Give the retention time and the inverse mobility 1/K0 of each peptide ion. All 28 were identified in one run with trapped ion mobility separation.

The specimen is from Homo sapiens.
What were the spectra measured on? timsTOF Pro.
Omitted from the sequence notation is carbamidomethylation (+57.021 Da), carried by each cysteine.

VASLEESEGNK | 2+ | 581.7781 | 20.6 min | 0.877
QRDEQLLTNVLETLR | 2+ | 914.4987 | 79.2 min | 1.142
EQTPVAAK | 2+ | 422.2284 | 12.4 min | 0.805
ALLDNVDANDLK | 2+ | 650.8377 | 55.1 min | 0.963
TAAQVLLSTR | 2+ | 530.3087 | 41.7 min | 0.843
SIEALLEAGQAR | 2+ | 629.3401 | 60.3 min | 0.967
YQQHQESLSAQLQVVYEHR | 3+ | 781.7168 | 49.3 min | 1.010
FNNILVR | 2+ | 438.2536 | 42.7 min | 0.795
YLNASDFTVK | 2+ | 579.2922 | 39.1 min | 0.913
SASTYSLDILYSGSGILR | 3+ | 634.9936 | 86.7 min | 0.897
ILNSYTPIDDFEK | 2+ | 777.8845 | 63.9 min | 1.048
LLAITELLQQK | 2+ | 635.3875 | 81.7 min | 0.969
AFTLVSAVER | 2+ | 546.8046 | 56.8 min | 0.867
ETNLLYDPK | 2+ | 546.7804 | 41.7 min | 0.892
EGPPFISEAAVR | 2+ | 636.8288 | 55.6 min | 0.919
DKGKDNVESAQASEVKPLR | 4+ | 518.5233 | 25.4 min | 0.859
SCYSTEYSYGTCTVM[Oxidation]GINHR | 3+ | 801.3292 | 44.4 min | 1.002
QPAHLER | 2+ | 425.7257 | 15.5 min | 0.766
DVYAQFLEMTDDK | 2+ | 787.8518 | 80.8 min | 1.029
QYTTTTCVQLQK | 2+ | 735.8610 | 35.0 min | 1.010
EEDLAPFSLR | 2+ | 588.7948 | 62.0 min | 0.901
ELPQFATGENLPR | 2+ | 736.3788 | 58.2 min | 1.007
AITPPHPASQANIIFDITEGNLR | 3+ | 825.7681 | 80.9 min | 0.994
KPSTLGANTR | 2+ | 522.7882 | 1.6 min | 0.832
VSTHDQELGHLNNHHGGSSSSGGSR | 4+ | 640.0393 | 15.9 min | 0.853
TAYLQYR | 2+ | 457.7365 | 32.1 min | 0.825
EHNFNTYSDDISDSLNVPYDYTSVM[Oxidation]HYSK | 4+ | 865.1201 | 69.3 min | 1.007
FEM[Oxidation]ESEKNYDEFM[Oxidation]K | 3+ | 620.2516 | 34.9 min | 0.862